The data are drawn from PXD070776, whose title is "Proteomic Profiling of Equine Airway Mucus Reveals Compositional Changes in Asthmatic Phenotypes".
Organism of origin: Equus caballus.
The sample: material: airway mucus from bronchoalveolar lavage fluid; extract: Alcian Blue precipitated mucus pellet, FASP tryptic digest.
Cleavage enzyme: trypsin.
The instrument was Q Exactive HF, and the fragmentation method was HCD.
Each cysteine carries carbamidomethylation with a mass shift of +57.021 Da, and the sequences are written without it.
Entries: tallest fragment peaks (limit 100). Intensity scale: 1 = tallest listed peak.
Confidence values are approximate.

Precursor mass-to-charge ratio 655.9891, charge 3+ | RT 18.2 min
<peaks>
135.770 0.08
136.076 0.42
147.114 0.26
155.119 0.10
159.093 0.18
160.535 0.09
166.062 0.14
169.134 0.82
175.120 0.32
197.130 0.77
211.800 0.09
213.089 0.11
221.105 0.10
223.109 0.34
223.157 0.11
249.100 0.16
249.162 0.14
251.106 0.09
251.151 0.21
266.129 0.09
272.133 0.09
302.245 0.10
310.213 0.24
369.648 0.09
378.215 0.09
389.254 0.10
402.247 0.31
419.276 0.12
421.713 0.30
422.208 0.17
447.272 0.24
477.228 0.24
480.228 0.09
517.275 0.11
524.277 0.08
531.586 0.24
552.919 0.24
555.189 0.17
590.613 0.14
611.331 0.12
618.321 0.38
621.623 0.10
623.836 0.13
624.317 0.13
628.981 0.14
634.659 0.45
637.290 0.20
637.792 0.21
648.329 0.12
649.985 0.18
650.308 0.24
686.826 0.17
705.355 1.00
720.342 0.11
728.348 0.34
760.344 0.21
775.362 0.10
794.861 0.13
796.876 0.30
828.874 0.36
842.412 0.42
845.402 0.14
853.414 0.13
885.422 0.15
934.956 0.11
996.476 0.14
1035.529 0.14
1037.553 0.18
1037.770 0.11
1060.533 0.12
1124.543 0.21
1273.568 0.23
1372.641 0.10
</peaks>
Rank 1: PVLHM[Oxidation]VSSEQHSTDLNR
Reliability: confident, 99%
Mods: oxidation on M5; Precursor mass error: +4.1 ppm; Share of listed intensity explained: 65%; Bonds covered: 13 of 16; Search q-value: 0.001; Protein match: protein-tyrosine-phosphatase (PTPN12, F6QA73); Location: 391-407; Neutral mass: 1964.945 Da
Assignments: 169.134 a2, 175.120 y1, 197.130 b2, 223.157 LH-CO internal, 251.151 LH internal, 272.133 y2-NH3, 310.213 b3, 402.247 y3, 419.276 a4, 421.713 y7++, 447.272 b4, 477.228 y8-NH3++, 517.275 y4, 552.919 y14+++, 590.613 y15+++, 618.321 y5, 634.659 parent-CH4SO+++, 637.290 y11++, 637.792 y11++ M+1, 649.985 parent-H2O+++, 650.308 parent-NH3+++, 686.826 y12++, 705.355 y6, 728.348 y13-CH4SO++, 760.344 y13++, 796.876 y14-CH4SO++, 828.874 y14++, 842.412 y7, 853.414 y15-CH4SO++, 885.422 y15++, 934.956 y16++, 996.476 b9, 1124.543 b10, 1273.568 y11, 1372.641 y12